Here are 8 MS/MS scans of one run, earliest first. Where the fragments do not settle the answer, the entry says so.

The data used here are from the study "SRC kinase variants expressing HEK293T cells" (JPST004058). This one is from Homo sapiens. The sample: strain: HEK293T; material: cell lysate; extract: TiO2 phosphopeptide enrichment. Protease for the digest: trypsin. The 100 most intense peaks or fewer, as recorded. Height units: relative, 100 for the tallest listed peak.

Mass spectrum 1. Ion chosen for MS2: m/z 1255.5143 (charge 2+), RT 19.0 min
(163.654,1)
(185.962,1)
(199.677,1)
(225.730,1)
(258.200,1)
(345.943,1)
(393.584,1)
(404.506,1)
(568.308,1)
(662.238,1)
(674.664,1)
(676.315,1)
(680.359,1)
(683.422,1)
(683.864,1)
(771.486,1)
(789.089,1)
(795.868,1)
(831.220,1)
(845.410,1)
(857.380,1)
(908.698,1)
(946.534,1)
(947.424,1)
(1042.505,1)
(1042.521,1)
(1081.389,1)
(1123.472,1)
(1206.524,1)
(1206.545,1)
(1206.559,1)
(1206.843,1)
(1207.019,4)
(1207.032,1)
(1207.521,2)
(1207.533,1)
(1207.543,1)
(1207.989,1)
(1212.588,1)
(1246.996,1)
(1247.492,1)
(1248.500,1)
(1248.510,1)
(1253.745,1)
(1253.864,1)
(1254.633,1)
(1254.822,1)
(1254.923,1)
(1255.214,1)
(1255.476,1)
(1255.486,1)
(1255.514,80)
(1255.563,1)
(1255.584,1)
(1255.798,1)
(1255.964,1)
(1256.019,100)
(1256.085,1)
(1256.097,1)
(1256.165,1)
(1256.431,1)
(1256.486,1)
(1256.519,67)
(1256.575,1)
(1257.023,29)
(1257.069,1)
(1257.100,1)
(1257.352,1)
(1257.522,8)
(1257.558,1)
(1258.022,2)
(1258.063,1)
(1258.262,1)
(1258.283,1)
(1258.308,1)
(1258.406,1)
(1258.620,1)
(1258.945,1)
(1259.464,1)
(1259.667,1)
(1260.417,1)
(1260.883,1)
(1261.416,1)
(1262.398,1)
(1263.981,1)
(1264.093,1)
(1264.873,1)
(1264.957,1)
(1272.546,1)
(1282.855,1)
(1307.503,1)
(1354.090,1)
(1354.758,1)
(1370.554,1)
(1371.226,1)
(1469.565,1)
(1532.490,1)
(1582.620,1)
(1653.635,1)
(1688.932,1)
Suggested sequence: ARQEEGADAS[Phospho]EEDPTPAGEEDVK
Confidence: 60%
Runners-up: nothing close
Peak labels: 1255.514 [parent²⁺], 1246.996 [parent-NH3²⁺], 1042.505 [y10], 676.315 [y6], 1370.554 [b13-H3PO4], 1653.635 [y15], 1247.492 [parent-NH3²⁺ iso1], 1206.524 [parent-H3PO4²⁺], 857.380 [b8], 1582.620 [y14]

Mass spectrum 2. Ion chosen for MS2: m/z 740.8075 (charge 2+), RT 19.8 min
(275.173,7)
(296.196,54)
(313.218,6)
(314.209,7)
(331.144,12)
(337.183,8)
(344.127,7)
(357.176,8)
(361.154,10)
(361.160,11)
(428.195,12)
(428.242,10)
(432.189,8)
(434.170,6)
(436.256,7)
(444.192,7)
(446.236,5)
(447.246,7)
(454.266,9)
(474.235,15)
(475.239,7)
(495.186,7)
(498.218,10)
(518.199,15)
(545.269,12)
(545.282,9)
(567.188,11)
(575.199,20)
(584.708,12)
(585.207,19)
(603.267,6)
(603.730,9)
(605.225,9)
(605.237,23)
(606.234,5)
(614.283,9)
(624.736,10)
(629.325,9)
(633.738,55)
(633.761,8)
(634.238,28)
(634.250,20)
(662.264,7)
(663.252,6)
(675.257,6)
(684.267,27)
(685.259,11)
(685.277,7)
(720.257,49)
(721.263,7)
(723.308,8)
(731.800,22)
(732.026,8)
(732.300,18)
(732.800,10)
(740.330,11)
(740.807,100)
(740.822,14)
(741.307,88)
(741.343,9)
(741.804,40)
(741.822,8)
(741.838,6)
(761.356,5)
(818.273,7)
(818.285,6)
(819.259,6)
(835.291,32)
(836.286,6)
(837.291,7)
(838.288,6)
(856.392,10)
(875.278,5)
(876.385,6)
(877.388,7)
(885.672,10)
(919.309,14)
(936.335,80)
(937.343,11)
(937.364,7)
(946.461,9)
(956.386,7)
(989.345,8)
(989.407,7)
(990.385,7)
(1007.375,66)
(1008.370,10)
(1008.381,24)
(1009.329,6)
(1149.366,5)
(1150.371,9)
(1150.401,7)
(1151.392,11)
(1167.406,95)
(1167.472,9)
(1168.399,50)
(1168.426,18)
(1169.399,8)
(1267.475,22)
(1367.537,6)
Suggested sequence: ITVC[Carbamidomethyl]ATDDSY[Phospho]QK
Confidence: 99%
Runners-up: nothing close
Peak labels: 740.807 [parent²⁺], 1167.406 [y9], 741.307 [parent²⁺ iso1], 936.335 [y7], 1007.375 [y8], 633.738 [y10²⁺], 296.196 [b3-H2O], 720.257 [y5], 741.804 [parent²⁺ iso2], 835.291 [y6], 634.238 [y10²⁺ iso1], 684.267 [y11²⁺], 1008.381 [y8 iso1], 605.237 [y4], 731.800 [parent-H2O²⁺], 575.199 [y9-H2O²⁺], 732.300 [parent-H2O²⁺ iso1], 518.199 [y3], 474.235 [b4], 919.309 [y7-NH3], 545.269 [b5], 331.144 [internal-VC[Carbamidomethyl]A], 937.343 [y7 iso1], 624.736 [y10-H2O²⁺], 1008.370 [y8 iso1], 361.154 [internal-TVC[Carbamidomethyl]], 732.800 [parent-H2O²⁺ iso2], 1150.371 [y9-NH3], 275.173 [y2], 475.239 [b4 iso1], 818.273 [y6-NH3], 314.209 [b3], 495.186 [y8-H2O²⁺], 721.263 [y5 iso1], 876.385 [b8], 675.257 [y11-H2O²⁺], 1367.537 [y11], 761.356 [b7]

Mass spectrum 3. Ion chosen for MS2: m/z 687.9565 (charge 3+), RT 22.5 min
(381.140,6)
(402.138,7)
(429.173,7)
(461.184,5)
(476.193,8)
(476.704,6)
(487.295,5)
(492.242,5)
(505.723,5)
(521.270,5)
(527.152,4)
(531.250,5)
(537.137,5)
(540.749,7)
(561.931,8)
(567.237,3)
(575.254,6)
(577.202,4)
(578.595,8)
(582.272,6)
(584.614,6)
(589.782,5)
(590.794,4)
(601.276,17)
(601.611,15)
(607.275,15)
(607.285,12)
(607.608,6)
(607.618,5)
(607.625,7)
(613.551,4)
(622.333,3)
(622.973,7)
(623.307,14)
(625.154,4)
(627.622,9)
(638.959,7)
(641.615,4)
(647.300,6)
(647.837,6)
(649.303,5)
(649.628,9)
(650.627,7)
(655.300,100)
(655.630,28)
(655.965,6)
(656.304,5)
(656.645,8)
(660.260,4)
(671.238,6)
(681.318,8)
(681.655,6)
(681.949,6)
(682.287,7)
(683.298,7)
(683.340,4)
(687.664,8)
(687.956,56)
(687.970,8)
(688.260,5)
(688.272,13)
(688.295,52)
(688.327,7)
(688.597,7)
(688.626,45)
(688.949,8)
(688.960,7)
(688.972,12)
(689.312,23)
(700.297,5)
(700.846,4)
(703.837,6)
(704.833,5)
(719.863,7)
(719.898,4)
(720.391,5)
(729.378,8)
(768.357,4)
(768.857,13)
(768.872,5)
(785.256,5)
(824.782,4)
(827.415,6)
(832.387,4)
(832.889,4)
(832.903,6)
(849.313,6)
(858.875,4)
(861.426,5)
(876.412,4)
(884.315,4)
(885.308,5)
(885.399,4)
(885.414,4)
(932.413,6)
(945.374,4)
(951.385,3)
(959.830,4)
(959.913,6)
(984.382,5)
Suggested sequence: S[Phospho]GSSQELDVKPSAS[Phospho]PQER
Confidence: 50%
Runners-up: SGS[Phospho]SQELDVKPSAS[Phospho]PQER (20%); SGSS[Phospho]QELDVKPSAS[Phospho]PQER (15%)
Peak labels for the leading candidate: 655.300 [parent-H3PO4³⁺], 687.956 [parent³⁺], 655.630 [parent-H3PO4³⁺ iso1], 476.193 [y8²⁺], 429.173 [b5-H3PO4], 682.287 [parent-H2O³⁺ iso1], 703.837 [y12²⁺], 681.949 [parent-H2O³⁺], 655.965 [parent-H3PO4³⁺ iso2], 647.300 [y11²⁺], 589.782 [y10²⁺], 531.250 [y9-H2O²⁺], 656.304 [parent-H3PO4³⁺ iso3], 832.387 [y14²⁺], 768.357 [y13²⁺], 885.399 [b9-H3PO4], 527.152 [b5], 884.315 [b8], 832.889 [y14²⁺ iso1], 951.385 [y8]

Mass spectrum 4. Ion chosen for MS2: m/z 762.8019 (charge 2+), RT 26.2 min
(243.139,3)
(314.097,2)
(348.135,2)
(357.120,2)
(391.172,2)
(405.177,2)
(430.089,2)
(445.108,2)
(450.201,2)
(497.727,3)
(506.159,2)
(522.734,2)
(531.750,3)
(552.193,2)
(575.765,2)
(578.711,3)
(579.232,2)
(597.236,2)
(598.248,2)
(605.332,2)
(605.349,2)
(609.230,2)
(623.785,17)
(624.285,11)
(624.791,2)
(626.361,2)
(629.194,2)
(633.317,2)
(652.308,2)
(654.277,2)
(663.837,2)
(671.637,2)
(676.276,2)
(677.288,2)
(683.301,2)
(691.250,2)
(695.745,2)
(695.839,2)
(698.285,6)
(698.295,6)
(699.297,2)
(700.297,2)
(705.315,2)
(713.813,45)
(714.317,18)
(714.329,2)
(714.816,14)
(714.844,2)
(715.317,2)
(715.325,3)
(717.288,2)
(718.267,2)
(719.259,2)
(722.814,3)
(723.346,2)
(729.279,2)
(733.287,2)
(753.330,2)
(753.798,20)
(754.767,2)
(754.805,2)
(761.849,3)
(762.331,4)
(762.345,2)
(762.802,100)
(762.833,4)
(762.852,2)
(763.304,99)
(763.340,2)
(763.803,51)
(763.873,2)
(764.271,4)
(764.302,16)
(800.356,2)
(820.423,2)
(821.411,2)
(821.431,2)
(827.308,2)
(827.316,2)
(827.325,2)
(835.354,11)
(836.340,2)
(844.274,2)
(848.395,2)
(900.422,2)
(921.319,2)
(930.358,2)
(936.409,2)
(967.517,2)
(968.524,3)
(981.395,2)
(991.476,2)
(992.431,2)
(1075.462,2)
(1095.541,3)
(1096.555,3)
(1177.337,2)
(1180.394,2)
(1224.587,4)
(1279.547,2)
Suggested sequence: [Gln->pyro-Glu]-QS[Phospho]PSAGVHTFC[Carbamidomethyl]DR
Confidence: 99%
Runners-up: nothing close
Peak labels: 762.802 [parent²⁺], 763.304 [parent²⁺ iso1], 763.803 [parent²⁺ iso2], 713.813 [parent-H3PO4²⁺], 753.798 [parent-H2O²⁺], 714.317 [parent-H3PO4²⁺ iso1], 623.785 [y11²⁺], 764.302 [parent²⁺ iso3], 714.816 [parent-H3PO4²⁺ iso2], 835.354 [y6], 624.285 [y11²⁺ iso1], 698.295 [y5], 698.285 [y12-H2O²⁺], 531.750 [y9²⁺], 522.734 [y9-H2O²⁺], 579.232 [y4-H2O], 715.317 [parent-H3PO4²⁺ iso3], 597.236 [y4], 609.230 [b11-H2O²⁺], 827.308 [b8], 699.297 [y5 iso1], 445.108 [b4-H2O], 624.791 [y11²⁺ iso2]

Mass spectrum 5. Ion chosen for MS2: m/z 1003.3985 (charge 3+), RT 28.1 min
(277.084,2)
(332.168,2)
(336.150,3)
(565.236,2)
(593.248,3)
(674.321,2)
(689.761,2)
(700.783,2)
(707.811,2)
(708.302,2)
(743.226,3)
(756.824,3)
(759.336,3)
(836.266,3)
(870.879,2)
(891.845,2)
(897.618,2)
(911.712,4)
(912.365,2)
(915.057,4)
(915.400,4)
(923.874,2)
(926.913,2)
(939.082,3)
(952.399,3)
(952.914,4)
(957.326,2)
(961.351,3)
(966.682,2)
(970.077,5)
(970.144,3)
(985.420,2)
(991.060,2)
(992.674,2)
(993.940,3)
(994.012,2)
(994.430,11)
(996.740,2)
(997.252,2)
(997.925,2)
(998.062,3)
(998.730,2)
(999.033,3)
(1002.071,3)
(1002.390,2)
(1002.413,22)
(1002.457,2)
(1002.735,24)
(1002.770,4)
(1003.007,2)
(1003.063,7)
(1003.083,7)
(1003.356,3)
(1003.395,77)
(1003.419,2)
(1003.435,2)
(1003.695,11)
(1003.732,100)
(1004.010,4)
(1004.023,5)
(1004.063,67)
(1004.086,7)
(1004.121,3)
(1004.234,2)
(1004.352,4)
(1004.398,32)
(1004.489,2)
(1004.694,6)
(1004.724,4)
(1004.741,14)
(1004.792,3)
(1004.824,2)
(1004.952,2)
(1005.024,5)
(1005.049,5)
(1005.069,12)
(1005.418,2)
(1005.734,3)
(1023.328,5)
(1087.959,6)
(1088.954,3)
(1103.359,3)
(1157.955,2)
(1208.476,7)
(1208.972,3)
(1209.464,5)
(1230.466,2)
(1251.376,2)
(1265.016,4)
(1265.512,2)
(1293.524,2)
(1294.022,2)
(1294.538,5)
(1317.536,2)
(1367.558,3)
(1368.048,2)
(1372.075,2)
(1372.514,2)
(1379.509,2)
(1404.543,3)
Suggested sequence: DC[Carbamidomethyl]FGLY[Phospho]GEPSEGTTGQAESSC[Carbamidomethyl]HPGEQK
Confidence: 90%
Runners-up: nothing close
Peak labels: 1003.395 [parent³⁺], 1208.476 [y22²⁺], 1209.464 [y22²⁺ iso2], 911.712 [y25³⁺], 1265.016 [y23²⁺], 593.248 [b5], 993.940 [y19²⁺], 1208.972 [y22²⁺ iso1], 836.266 [b6], 1265.512 [y23²⁺ iso1], 985.420 [y19-NH3²⁺], 1293.524 [y24²⁺], 707.811 [y13²⁺], 1294.022 [y24²⁺ iso1]

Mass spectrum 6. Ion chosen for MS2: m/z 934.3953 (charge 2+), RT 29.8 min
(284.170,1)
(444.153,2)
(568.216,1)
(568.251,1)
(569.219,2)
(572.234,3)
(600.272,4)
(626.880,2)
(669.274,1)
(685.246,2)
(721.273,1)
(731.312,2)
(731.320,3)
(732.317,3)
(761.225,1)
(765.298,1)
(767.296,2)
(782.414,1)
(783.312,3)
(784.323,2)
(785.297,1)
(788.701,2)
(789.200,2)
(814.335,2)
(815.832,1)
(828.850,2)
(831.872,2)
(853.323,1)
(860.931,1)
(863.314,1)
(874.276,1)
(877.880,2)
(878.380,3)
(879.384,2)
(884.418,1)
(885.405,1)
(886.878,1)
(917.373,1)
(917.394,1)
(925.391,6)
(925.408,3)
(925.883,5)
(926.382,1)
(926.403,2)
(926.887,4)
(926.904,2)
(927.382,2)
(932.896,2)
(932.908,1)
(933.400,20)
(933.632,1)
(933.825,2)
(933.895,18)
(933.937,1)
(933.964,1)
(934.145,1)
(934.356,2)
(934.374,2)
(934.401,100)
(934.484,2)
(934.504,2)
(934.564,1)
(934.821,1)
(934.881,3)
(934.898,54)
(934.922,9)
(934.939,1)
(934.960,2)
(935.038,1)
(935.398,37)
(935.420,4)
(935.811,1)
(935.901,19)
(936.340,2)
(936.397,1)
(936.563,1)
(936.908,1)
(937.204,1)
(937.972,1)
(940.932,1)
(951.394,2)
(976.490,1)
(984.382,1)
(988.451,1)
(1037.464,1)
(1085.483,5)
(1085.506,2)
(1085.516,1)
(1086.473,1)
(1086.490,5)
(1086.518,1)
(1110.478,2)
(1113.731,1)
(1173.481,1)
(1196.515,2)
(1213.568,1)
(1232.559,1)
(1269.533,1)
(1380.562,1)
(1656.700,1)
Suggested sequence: NPIY[Phospho]SQPAWMNDSHK
Confidence: 99%
Runners-up: nothing close
Peak labels: 925.391 [parent-H2O²⁺], 1085.483 [y9], 600.272 [y5], 783.312 [b6], 731.312 [y6], 828.850 [y13²⁺], 1196.515 [y10-NH3], 444.153 [internal-IY[Phospho]S], 951.394 [b8], 885.405 [parent-H3PO4²⁺], 284.170 [y2], 917.394 [y7], 568.216 [b4], 765.298 [b6-H2O], 1656.700 [y13]

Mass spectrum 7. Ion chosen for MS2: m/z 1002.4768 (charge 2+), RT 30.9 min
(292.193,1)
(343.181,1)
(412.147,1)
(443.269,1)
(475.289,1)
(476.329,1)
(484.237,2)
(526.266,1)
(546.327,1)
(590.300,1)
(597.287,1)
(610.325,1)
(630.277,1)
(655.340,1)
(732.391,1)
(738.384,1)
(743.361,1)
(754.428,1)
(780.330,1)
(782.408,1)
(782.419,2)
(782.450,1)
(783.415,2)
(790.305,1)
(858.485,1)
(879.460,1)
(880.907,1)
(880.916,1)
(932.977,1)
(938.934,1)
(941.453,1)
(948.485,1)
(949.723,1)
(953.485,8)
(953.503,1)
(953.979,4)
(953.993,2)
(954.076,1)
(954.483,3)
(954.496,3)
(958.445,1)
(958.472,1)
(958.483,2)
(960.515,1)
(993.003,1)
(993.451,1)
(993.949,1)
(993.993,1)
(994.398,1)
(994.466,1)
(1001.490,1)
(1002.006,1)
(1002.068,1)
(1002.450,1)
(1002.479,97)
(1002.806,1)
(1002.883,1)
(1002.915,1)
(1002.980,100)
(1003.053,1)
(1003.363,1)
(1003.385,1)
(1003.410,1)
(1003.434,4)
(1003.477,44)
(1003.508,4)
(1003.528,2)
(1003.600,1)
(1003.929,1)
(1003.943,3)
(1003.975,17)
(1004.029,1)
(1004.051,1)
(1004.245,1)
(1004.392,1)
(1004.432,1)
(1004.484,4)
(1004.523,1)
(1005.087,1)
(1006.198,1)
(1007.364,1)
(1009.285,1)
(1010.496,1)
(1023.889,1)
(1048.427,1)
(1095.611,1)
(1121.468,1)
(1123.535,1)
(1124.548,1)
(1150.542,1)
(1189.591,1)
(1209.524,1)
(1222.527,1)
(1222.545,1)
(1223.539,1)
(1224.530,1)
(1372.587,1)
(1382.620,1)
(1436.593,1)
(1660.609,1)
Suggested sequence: DRAPQTLPS[Phospho]PEADALAGSK
Confidence: 90%
Runners-up: nothing close
Peak labels: 1002.479 [parent²⁺], 953.485 [parent-H3PO4²⁺], 953.979 [parent-H3PO4²⁺ iso1], 954.496 [parent-H3PO4²⁺ iso2], 954.483 [parent-H3PO4²⁺ iso2], 953.993 [parent-H3PO4²⁺ iso1], 782.419 [b7], 958.483 [y10], 1222.527 [y12], 754.428 [a7], 546.327 [y6], 948.485 [b9-H3PO4], 597.287 [internal-PEADAL], 782.408 [y16-H3PO4²⁺], 475.289 [y5], 732.391 [y8], 879.460 [b8], 941.453 [y10-NH3], 1223.539 [y12 iso1]

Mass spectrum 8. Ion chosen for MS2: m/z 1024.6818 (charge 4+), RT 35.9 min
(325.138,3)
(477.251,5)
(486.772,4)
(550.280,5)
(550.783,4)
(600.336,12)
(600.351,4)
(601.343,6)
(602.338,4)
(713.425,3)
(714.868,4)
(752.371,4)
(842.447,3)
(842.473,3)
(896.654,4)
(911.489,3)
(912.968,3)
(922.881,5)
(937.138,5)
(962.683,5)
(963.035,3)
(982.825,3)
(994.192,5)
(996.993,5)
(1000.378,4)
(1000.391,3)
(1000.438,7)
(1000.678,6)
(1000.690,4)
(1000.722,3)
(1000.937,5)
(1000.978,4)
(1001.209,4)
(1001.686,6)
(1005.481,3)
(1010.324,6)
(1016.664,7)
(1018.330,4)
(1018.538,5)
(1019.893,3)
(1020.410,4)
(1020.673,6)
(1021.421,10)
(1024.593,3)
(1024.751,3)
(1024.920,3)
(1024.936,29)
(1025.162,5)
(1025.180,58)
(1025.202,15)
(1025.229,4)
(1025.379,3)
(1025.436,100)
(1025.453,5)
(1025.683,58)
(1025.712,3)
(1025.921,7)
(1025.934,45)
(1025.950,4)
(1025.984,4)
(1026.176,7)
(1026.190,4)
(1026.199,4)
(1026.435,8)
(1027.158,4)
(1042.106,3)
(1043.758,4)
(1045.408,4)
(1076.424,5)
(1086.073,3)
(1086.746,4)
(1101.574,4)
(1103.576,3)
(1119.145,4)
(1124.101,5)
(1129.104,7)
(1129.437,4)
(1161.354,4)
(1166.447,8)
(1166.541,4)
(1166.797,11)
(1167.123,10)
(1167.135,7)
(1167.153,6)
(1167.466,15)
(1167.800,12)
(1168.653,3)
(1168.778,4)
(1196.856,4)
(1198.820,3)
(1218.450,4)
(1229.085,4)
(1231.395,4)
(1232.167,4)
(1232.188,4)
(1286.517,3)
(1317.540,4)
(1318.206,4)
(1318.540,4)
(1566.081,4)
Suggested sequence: LKNGFPHPEPDC[Carbamidomethyl]NPS[Phospho]EAASEES[Phospho]NSEIEQEIPVEQK
Confidence: 20%
Runners-up: LKNGFPHPEPDC[Carbamidomethyl]NPS[Phospho]EAASEESNS[Phospho]EIEQEIPVEQK (15%); LKNGFPHPEPDC[Carbamidomethyl]NPS[Phospho]EAAS[Phospho]EESNSEIEQEIPVEQK (10%); LKNGFPHPEPDC[Carbamidomethyl]NPSEAAS[Phospho]EES[Phospho]NSEIEQEIPVEQK (10%)
Peak labels for the leading candidate: 600.336 [y5], 1021.421 [b18²⁺], 601.343 [y5 iso1], 477.251 [y8-NH3²⁺], 550.280 [y9²⁺], 550.783 [y9²⁺ iso1], 714.868 [y12²⁺], 1020.410 [parent-NH3⁴⁺], 842.473 [y7], 713.425 [y6], 1286.517 [y22-H2O²⁺]